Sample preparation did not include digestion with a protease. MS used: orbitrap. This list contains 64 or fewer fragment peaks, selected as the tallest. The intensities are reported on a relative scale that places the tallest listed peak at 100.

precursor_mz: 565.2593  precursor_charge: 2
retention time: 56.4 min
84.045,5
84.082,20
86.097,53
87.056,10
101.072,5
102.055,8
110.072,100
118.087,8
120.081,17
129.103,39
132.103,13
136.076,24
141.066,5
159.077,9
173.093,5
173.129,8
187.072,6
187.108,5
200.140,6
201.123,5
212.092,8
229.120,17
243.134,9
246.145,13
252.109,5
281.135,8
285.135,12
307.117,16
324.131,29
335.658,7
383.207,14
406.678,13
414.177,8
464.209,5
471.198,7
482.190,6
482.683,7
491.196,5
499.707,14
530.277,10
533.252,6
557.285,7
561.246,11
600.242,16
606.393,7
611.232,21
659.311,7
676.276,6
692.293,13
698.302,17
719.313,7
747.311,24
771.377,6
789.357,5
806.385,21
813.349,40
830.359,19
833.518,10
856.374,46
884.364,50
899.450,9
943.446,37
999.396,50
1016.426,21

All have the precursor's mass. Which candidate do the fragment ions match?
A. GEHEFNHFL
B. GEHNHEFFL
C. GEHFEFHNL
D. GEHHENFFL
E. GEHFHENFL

Chosen: C (GEHFEFHNL). How many b and y ions match? 8 for A, 6 for B, 14 for C, 6 for D and 8 for E.

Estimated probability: 99%
Matched peaks: 84.045 immonium E-H2O, 86.097 immonium L/I, 87.056 immonium N, 102.055 immonium E, 110.072 immonium H, 120.081 immonium F, 132.103 y1, 159.077 a2, 187.072 b2, 229.120 y2-NH3, 246.145 y2, 252.109 int(HN), 285.135 int(HF), 324.131 b3, 383.207 y3, 414.177 int(EHF), 471.198 b4, 491.196 b8-NH3^2, 499.707 b8^2, 530.277 y4, 561.246 int(HFEF), 600.242 b5, 659.311 y5, 719.313 a6, 747.311 b6, 789.357 y6-NH3, 806.385 y6, 856.374 a7, 884.364 b7, 943.446 y7